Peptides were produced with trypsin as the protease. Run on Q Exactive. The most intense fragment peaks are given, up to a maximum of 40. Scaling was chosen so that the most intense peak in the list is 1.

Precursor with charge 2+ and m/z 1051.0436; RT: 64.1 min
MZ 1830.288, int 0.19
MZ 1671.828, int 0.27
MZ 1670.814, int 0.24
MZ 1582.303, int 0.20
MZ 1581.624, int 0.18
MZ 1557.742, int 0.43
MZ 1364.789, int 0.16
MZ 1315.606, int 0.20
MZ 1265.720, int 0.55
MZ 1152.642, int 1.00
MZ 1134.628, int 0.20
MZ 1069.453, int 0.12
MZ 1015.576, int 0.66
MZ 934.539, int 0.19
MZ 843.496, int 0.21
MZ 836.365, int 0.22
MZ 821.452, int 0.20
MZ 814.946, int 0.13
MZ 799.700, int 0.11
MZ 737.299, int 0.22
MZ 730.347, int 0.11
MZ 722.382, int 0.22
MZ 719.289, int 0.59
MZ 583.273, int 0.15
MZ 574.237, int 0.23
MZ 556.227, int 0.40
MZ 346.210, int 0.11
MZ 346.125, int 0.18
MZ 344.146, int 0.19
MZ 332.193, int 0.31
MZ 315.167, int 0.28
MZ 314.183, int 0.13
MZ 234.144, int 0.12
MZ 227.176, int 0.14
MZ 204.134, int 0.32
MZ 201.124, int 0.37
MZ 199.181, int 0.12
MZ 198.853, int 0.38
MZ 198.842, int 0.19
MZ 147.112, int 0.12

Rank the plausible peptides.
* DIDETYVIHTAGLELVQGK (0.99)

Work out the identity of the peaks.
[(147.11, "y(1) +K"), (204.13, "y(2) +G"), (332.19, "y(3) +Q"), (843.50, "y(8)"), (1015.58, "y(10) +TA"), (1152.64, "y(11) +H"), (1265.72, "y(12) +I"), (1364.79, "y(13) +V"), (814.95, "y(15)(2+) +TY"), (344.15, "b(3) +DID"), (574.24, "b(5) +ET"), (737.30, "b(6) +Y"), (836.37, "b(7) +V"), (1315.61, "b(12)"), (1557.74, "b(14) +LE"), (1670.81, "b(15) +L"), (314.18, "y(3)-H2O"), (315.17, "y(3)-NH3"), (1134.63, "y(11)-H2O"), (556.23, "b(5)-H2O"), (719.29, "b(6)-H2O"), (201.12, "a(2)"), (346.13, "int(DET)"), (1671.83, "b(15)+i")]

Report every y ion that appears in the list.
y1, y2, y3, y8, y10, y11, y12, y13 and y15.

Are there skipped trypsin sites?
Zero missed sites.

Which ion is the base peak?
The peak at m/z 1152.642 belongs to y(11), i.e. the last 11 residues (HTAGLELVQGK), charge 1+.

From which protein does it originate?
Flagellar hook-associated protein 1 (flgK, A0A0B7GSY7, Treponema phagedenis), residues 229 to 247.